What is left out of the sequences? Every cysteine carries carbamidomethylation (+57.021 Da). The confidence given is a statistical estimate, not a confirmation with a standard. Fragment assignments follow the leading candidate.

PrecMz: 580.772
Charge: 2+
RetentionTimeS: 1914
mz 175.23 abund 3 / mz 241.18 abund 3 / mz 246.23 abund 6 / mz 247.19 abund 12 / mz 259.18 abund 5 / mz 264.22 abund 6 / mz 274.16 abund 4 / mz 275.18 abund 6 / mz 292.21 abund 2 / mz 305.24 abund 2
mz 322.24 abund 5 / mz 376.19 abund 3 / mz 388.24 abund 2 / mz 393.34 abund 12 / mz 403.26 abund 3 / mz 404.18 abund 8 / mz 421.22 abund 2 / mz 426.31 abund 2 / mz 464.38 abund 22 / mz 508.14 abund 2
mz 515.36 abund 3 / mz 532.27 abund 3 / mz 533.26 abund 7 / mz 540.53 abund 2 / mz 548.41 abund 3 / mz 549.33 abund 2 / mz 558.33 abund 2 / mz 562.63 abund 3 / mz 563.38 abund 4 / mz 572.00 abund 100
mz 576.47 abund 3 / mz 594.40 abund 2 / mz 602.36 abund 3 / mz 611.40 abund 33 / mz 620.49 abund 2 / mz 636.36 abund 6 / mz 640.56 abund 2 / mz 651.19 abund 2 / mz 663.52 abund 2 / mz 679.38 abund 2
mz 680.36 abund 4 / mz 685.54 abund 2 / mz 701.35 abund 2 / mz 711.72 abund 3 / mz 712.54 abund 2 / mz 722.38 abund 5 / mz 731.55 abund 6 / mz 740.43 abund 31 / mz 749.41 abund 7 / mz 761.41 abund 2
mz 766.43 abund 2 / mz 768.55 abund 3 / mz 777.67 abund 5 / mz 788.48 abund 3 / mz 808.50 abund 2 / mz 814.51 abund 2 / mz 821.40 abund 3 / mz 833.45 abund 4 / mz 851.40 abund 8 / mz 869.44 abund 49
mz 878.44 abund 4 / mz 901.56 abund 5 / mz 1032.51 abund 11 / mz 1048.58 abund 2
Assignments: y_1 = 175.23, a_2 = 264.22, b_2-H2O = 274.16, b_2-NH3 = 275.18, b_2 = 292.21, y_2 = 322.24, y_3-NH3 = 376.19, y_3 = 393.34, b_3-H2O = 403.26, b_3-NH3 = 404.18, b_3 = 421.22, y_4 = 464.38, b_4-H2O = 532.27, b_4-NH3 = 533.26, p-H2O++ = 572.00, y_5 = 611.40, b_5-NH3 = 680.36, y_6-H2O = 722.38, y_6 = 740.43, b_7-H2O = 821.40, y_7-H2O = 851.40, y_7 = 869.44, y_8 = 1032.51
Likeliest peptide: QYEEFAAFR
ID confidence: confident, 99%
PTMs: none | Formula: C54H73N13O16 | Monoisotopic mass: 1159.5298 Da | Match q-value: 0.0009 | Order taken from the database: none

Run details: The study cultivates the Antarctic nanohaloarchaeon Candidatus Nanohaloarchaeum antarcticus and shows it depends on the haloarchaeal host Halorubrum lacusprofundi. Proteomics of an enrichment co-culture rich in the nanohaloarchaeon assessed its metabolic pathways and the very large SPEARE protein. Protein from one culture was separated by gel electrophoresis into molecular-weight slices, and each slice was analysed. Conditions of this sample: run type: fraction series; organism: Candidatus Nanohaloarchaeum antarcticus with Halorubrum lacusprofundi (enrichment co-culture); material: cells (whole cell protein extract); extract: SDS-PAGE gel slice, in-gel trypsin digest; fraction: gel slice below 52 kDa. Proteins were cut into peptides with trypsin. The data come from Orbitrap Fusion Lumos. Fragment m/z values are accurate only to about 0.5.